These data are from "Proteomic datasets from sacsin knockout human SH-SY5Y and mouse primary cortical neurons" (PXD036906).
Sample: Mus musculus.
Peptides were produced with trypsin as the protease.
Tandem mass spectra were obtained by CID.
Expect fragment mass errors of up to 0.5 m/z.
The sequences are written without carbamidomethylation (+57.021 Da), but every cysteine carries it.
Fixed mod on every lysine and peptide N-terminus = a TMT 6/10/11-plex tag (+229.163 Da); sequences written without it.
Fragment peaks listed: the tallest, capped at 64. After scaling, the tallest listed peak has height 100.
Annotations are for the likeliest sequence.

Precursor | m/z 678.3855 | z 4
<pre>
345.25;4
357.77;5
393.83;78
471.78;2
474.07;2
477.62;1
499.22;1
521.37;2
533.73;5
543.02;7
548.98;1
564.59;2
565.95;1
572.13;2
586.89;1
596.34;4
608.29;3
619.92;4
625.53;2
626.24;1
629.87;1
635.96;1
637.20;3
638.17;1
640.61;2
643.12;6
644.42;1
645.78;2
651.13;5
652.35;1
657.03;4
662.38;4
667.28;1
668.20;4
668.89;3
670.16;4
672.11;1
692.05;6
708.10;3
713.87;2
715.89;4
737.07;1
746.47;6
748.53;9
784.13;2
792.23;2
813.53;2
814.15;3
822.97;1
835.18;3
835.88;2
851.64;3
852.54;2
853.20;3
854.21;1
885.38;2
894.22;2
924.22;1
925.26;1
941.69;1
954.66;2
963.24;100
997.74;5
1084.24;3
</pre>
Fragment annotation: y17++ = 963.24 | b5++ = 393.83 | b8++ +GVV = 521.37 | b10++ +SS = 608.29 | b11++ +P = 657.03 | b15++ = 851.64 | y12++ or b13-H2O++ = 748.53
Interpretation: RPTSN(deam)GVVSSPNSTSRPALPVK - probable
Modifications: deamidation on N5
Molecular formula: C111[13C]8H202N32[15N]2O37
Precursor mass error: -1.9 ppm
Intensity explained: 58%
Backbone bonds with an ion: 5 of 21
From protein: SUZ RNA-binding domain-containing (Szrd1, Q6NXN1)
Taxon: Mus musculus